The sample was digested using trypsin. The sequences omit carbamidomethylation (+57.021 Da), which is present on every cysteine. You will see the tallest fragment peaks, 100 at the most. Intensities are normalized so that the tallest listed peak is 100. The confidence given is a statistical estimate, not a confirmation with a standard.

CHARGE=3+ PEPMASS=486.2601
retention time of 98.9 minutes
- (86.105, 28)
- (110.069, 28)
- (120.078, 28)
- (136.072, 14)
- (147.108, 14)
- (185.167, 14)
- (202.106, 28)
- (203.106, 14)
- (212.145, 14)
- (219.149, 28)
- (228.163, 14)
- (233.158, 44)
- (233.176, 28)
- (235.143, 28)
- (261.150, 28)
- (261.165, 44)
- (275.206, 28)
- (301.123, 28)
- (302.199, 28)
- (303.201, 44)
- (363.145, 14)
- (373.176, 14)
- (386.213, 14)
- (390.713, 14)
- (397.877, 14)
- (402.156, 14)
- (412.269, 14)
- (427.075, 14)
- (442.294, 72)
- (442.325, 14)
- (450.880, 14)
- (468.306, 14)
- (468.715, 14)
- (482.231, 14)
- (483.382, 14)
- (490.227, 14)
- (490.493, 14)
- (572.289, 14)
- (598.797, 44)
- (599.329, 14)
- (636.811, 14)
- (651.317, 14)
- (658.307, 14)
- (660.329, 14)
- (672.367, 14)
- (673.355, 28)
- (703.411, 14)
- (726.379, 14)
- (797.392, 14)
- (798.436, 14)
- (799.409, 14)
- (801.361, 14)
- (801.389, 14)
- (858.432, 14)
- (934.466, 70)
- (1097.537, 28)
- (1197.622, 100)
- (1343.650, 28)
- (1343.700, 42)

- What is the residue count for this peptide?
  Residue count: 12.

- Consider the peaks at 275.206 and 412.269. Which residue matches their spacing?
  gap=137.063; residue=histidine (H); residue mass=137.059

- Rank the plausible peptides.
  LFVYHAENAHKK, 99%

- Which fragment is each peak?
  y(8) 934.466, a(2) 233.158, b(2) 261.165, y(10)(2+) 598.797, y(11) 1343.700, immonium H 110.069, immonium F 120.078, y(2) 275.206, y(9) 1097.537, immonium Y 136.072, y(1) 147.108, y(7)-NH3(2+) 390.713, y(3) 412.269, b(5) 660.329, y(11)(2+) 672.367, y(6) 726.379, y(7) 797.392